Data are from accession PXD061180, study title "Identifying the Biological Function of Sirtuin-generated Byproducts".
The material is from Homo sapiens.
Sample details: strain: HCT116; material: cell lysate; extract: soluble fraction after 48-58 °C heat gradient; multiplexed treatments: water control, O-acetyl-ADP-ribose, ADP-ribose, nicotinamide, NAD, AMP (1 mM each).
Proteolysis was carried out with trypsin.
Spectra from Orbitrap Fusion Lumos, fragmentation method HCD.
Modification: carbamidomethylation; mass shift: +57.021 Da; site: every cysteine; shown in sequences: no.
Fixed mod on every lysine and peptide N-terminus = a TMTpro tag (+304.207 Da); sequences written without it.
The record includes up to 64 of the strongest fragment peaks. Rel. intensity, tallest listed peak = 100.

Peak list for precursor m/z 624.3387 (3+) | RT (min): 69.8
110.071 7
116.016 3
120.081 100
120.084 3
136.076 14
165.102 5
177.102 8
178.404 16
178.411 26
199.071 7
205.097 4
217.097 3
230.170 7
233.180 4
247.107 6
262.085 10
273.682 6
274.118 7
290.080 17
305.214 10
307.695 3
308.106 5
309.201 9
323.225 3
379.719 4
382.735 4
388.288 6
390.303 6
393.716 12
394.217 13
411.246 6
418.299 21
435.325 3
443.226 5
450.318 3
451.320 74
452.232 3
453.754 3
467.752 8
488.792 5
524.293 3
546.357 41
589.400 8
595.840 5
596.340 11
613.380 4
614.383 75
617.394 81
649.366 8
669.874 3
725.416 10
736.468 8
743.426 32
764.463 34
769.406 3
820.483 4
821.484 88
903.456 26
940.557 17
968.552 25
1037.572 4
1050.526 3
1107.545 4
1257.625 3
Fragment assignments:
120.081 Imm-F
136.076 Imm-Y
177.102 int(FG-CO)
205.097 int(FG)
262.085 int(CE-CO)
290.080 int(CE)
305.214 intact tag
307.695 y2++
308.106 int(FC)
390.303 a1
418.299 b1
443.226 y4-H2O++
451.320 y1
452.232 y4++
546.357 b2
589.400 a3
614.383 y2
617.394 b3
725.416 y3-H2O
736.468 a4
743.426 y3
764.463 b4
821.484 b5
903.456 y4
940.557 a6
968.552 b6
1050.526 y5
1107.545 y6
1257.625 b8
Hits:
- LQAFGFCEYK | very high, 99%
Chemical formula: C75[13C]14H133N15[15N]4O22S; Error: -0.1 ppm; Cleavages seen: 9 of 9; Protein: RNA-binding protein 25 (RBM25, P49756); Order not shown by the fragments: none